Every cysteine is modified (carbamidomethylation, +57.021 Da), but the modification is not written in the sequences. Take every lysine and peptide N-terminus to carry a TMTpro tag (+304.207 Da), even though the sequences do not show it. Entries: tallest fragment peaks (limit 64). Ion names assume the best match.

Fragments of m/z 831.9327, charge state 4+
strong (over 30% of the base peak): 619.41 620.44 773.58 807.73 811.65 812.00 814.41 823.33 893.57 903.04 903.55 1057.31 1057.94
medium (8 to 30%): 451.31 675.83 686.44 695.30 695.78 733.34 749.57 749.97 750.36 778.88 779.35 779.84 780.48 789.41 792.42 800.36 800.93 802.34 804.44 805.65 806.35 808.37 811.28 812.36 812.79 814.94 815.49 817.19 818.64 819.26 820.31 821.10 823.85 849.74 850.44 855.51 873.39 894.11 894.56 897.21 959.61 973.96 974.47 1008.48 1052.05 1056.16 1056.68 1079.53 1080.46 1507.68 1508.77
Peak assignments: 451.31 y1 +K, 619.41 y3 +PA, 779.35 y4 +C, 893.57 y5 +N, 1008.48 y6 +D, 1079.53 y7 +A, 850.44 b2 +KL, 675.83 b6(2+), 973.96 b12(2+), 695.30 b13(3+) +H, 811.65 b16(3+) +YAD, 849.74 b17(3+) +N, 903.04 b18(3+) +C, 620.44 y3 isotope, 1080.46 y7 isotope
Rank 1: KLNLCLYCGTGGHYADNCPAK
Assignment confidence: 0.99
Other contenders: n/a
Modifications: only the fixed ones; Chemical formula: C126[13C]21H233N33[15N]6O41S3; Monoisotopic mass: 3323.7035 Da; Error: -0.5 ppm; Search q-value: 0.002; Protein: Retrotransposon-derived protein PEG10 (PEG10, Q86TG7); Observed mass: 3323.702 Da; Order taken from the database: K1-L2, N3-L6, Y7-G12, P19-A20

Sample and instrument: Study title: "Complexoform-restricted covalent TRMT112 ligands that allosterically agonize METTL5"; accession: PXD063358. The sample under study is from Homo sapiens. Sample details: strain: Ramos; material: cells; extract: streptavidin enrichment of probe-labelled proteins (protein-directed ABPP); method: TMT multiplex, MS3, Orbitrap; multiplexed conditions: DMSO or competitors FWG-1A, FWG-1B, FWG-2A, FWG-2B (50 µM, 3 h) followed by alkyne probes FWG-3A, FWG-3B, FWG-4A, FWG-4B (10 µM, 1 h); fraction: 10. The protease here was trypsin. Fragmentation type: CID. Low-resolution MS/MS; allow 0.5 m/z on fragment masses.